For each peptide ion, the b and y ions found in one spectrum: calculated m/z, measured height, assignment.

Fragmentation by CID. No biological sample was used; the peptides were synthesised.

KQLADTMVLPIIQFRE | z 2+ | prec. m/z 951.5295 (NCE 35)
304.162/1 [y2]
370.245/2 [b3]
441.282/3 [b4]
444.236/1 [b8++]
451.230/3 [y3]
508.300/1 [y8++]
549.305/1 [b10++]
556.309/12 [b5]
579.289/9 [y4]
605.847/1 [b11++]
623.355/1 [y10++]
657.357/4 [b6]
662.389/1 [b12++]
692.373/11 [y5]
726.418/1 [b13++]
731.392/1 [y12++]
788.397/12 [b7]
799.952/1 [b14++]
805.457/2 [y6]
878.003/10 [b15++]
887.466/31 [b8]
887.482/31 [y15++]
902.509/100 [y7]
1000.550/40 [b9]
1015.594/52 [y8]
1097.602/1 [b10]
1114.662/32 [y9]
1210.686/6 [b11]
1245.702/17 [y10]
1323.771/8 [b12]
1346.750/33 [y11]
1451.829/3 [b13]
1461.777/13 [y12]
1532.814/11 [y13]
1598.897/1 [b14]
1645.898/11 [y14]
1773.957/1 [y15]

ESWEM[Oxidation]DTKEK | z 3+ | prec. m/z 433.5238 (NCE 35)
147.113/1 [y1]
202.629/1 [y3++]
217.082/1 [b2]
253.153/8 [y4++]
276.155/1 [y2]
310.666/17 [y5++]
384.184/100 [y6++]
403.161/1 [b3]
404.250/1 [y3]
448.705/57 [y7++]
505.298/1 [y4]
512.208/1 [b8++]
532.204/1 [b4]
541.745/19 [y8++]
585.261/1 [y9++]
620.325/1 [y5]
679.239/1 [b5]
767.360/1 [y6]
794.266/1 [b6]
895.314/1 [b7]
896.403/1 [y7]
1023.409/1 [b8]

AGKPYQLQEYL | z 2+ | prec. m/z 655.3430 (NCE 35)
257.161/16 [b3]
259.142/1 [b5++]
295.165/36 [y2]
323.171/1 [b6++]
354.214/2 [b4]
379.713/1 [b7++]
424.208/10 [y3]
508.264/21 [b9++]
517.277/24 [b5]
552.266/20 [y4]
589.796/92 [b10++]
591.314/8 [y9++]
645.336/49 [b6]
665.350/9 [y5]
758.420/51 [b7]
793.409/12 [y6]
886.478/67 [b8]
956.472/2 [y7]
1015.521/100 [b9]
1053.525/68 [y8]
1178.584/9 [b10]
1181.620/2 [y9]
1238.642/1 [y10]

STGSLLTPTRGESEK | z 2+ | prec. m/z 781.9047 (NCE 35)
246.108/1 [b3]
276.155/2 [y2]
333.140/1 [b4]
363.187/9 [y3]
446.225/5 [b5]
452.230/2 [y8++]
492.230/1 [y4]
502.754/3 [y9++]
536.293/1 [b11++]
549.251/6 [y5]
559.296/9 [y10++]
559.309/9 [b6]
600.815/1 [b12++]
615.838/6 [y11++]
644.331/1 [b13++]
659.354/10 [y12++]
660.356/7 [b7]
687.865/24 [y13++]
705.353/4 [y6]
708.852/5 [b14++]
738.389/6 [y14++]
757.409/7 [b8]
806.400/3 [y7]
858.457/5 [b9]
903.453/100 [y8]
1004.501/74 [y9]
1014.558/7 [b10]
1071.579/2 [b11]
1117.585/35 [y10]
1200.622/23 [b12]
1230.669/6 [y11]
1287.654/5 [b13]
1317.701/1 [y12]
1374.722/2 [y13]
1416.697/14 [b14]
1475.770/1 [y14]

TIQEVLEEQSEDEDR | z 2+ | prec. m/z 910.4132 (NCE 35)
290.146/8 [y2]
343.198/4 [b3]
419.188/11 [y3]
472.240/11 [b4]
504.199/1 [y8++]
534.215/47 [y4]
568.721/1 [y9++]
571.309/31 [b5]
663.258/34 [y5]
674.797/1 [y11++]
684.393/40 [b6]
739.318/2 [y12++]
750.290/100 [y6]
803.347/67 [y13++]
813.435/43 [b7]
878.349/55 [y7]
942.478/44 [b8]
1007.391/83 [y8]
1070.536/48 [b9]
1136.434/95 [y9]
1157.568/17 [b10]
1249.518/83 [y10]
1286.611/14 [b11]
1348.586/17 [y11]
1401.638/9 [b12]
1477.629/12 [y12]
1530.681/15 [b13]
1645.708/7 [b14]

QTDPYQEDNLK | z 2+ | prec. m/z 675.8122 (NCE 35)
230.114/4 [b2]
260.197/4 [y2]
345.140/6 [b3]
374.240/10 [y3]
442.193/2 [b4]
455.219/2 [y7++]
489.267/22 [y4]
503.746/100 [y8++]
561.259/18 [y9++]
605.257/5 [b5]
611.783/5 [y10++]
618.309/57 [y5]
733.315/3 [b6]
746.368/34 [y6]
862.358/3 [b7]
909.431/7 [y7]
977.385/3 [b8]
1006.484/41 [y8]
1091.428/1 [b9]
1121.511/22 [y9]
1204.512/3 [b10]
1222.559/1 [y10]

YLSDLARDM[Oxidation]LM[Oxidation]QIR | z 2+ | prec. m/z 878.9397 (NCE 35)
277.155/16 [b2]
288.203/2 [y2]
364.187/1 [b3]
410.222/1 [b7++]
416.262/3 [y3]
479.214/5 [b4]
541.253/1 [b9++]
563.297/18 [y4]
583.294/3 [y9++]
592.298/4 [b5]
639.836/100 [y10++]
663.335/5 [b6]
671.312/2 [b11++]
676.381/10 [y5]
697.350/5 [y11++]
735.342/4 [b12++]
791.884/10 [b13++]
797.408/9 [y13++]
819.436/12 [b7]
823.416/36 [y6]
934.463/71 [b8]
938.443/7 [y7]
1081.498/4 [b9]
1094.545/1 [y8]
1165.582/1 [y9]
1194.582/6 [b10]
1278.666/2 [y10]
1341.618/8 [b11]
1393.693/2 [y11]
1469.676/3 [b12]
1480.725/1 [y12]
1582.760/12 [b13]